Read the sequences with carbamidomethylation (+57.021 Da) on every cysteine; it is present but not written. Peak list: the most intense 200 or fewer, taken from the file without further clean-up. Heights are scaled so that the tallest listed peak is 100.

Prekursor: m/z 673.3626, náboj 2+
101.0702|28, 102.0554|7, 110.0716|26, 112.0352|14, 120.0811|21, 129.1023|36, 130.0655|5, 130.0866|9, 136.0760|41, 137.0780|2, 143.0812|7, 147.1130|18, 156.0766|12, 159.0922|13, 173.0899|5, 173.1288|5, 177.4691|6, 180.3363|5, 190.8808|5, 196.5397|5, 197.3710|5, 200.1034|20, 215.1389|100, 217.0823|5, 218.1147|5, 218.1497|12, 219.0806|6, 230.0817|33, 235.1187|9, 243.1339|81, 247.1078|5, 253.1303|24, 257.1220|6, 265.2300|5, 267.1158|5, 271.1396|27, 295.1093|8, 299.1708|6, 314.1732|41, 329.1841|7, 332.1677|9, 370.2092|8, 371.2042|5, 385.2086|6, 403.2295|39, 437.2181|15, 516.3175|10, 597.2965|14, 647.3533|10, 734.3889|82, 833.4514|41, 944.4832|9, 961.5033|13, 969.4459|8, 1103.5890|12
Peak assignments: Imm-Q 101.0702 | Imm-E 102.0554 | y1-H2O 129.1023 | y1-NH3 130.0866 | int AA 143.0812 | y1 147.1130 | int AQ 200.1034 | a2 215.1389 | y2 218.1497 | int SM 219.0806 | b2 243.1339 | int AAQ 271.1396 | int AQV 299.1708 | b3 314.1732 | y3-NH3 329.1841 | int AAQV 370.2092 | b4 385.2086 | y4 403.2295 | y5 516.3175 | y6 647.3533 | y7 734.3889 | y8 833.4514 | y9-NH3 944.4832 | y9 961.5033 | y11 1103.5890
Candidates:
* LEAAQVSMLGQAK, 0.99
PTMs: none | Formula: C57H100N16O19S | Theoretical neutral mass: 1344.7071 Da | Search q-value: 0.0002 | Measured neutral mass: 1344.711 Da | Residues whose order the peaks leave open: L1-E2, G10-Q11

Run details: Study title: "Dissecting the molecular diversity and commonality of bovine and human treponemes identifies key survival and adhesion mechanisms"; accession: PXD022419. Sample details: organism: Treponema pedis; material: cell pellet. Proteolysis was carried out with trypsin. The instrument in this experiment was Q Exactive.